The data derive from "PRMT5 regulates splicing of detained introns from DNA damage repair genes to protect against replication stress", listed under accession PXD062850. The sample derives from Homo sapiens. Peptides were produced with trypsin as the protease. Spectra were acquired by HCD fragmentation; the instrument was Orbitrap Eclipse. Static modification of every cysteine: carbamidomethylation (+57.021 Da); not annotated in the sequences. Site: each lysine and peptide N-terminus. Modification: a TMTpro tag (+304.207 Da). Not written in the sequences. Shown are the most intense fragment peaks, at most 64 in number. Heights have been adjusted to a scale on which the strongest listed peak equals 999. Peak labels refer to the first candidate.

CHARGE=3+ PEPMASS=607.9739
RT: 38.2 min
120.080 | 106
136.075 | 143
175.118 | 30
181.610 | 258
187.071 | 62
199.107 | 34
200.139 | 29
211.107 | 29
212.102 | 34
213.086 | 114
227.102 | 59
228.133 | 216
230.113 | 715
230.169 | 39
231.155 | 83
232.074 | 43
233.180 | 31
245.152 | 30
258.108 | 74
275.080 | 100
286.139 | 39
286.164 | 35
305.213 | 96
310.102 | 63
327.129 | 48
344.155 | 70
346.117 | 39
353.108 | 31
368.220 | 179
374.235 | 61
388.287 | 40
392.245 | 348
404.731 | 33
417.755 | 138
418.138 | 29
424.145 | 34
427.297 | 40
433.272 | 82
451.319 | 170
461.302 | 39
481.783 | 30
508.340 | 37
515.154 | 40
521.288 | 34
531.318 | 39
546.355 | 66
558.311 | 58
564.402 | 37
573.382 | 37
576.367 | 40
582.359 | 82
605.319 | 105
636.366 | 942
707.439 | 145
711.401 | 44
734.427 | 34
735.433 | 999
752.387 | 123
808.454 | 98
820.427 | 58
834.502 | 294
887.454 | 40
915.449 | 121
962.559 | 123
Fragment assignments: y2+ +PN at 230.113, y3+ +N at 344.155, b1+ +S at 392.245, b3+ +PF at 636.366, b4+ +V at 735.433, b5+ +V at 834.502, b6+ +Q at 962.559, y2-H2O+ at 212.102, y2-NH3+ at 213.086, y3-NH3+ at 327.129, a2+ at 461.302, a4+ at 707.439, internal GE at 187.071, internal VQ-CO at 200.139, internal VQ at 228.133, internal AC at 232.074, internal GEA at 258.108, internal CN at 275.080, internal VGE at 286.139, internal ACN at 346.117, internal GEAC at 418.138, immonium F at 120.080, tag ion at 305.213
What it could be:
#1 SPFVVQVGEACNPN (0.99)
Modified residues: only the fixed ones | Theoretical neutral mass: 1820.9052 Da | Explained intensity: 63% | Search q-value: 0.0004 | Order not fixed by the main ion series: P2-F3, V7-C11, P13-N14